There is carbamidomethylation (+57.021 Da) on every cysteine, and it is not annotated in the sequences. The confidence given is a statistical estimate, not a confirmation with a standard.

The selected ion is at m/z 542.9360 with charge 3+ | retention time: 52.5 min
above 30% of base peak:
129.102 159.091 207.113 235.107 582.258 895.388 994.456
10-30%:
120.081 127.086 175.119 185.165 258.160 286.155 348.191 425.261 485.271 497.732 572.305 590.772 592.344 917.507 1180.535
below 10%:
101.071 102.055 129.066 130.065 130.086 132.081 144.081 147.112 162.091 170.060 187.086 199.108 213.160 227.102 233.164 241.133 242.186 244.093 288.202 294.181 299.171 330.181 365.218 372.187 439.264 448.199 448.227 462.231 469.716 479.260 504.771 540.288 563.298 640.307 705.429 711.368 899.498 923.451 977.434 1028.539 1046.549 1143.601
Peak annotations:
m/z 175.12: y1 +R
m/z 288.20: y2 +L
m/z 425.26: y3 +H
m/z 540.29: y4 +D
m/z 895.39: y7 +N[-17.0265]EE
m/z 448.20: y7++
m/z 994.46: y8 +V
m/z 497.73: y8++
m/z 1180.54: y9 +W
m/z 590.77: y9++
m/z 640.31: y10++ +V
m/z 235.11: b2 +SF
m/z 348.19: b3 +L
m/z 977.43: y8-NH3
m/z 582.26: y9-NH3++
m/z 330.18: b3-H2O
m/z 207.11: a2
m/z 185.17: int(LV-CO)
m/z 213.16: int(LV)
m/z 258.16: int(VW-CO)
m/z 286.16: int(VW)
m/z 102.06: imm(E)
m/z 120.08: imm(F)
m/z 159.09: imm(W)
Matches:
1) SFLVWVN[-17.0265]EEDHLR	70%
Measured neutral mass: 1625.786 Da

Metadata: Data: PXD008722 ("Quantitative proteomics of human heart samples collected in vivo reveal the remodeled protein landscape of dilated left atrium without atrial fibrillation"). Derived from Homo sapiens. The sample: material: right atrium biopsy; clinical group: mitral valve regurgitation; fraction: 9. Digestion of the proteins employed trypsin. Fragmentation by HCD; spectra measured on Q Exactive.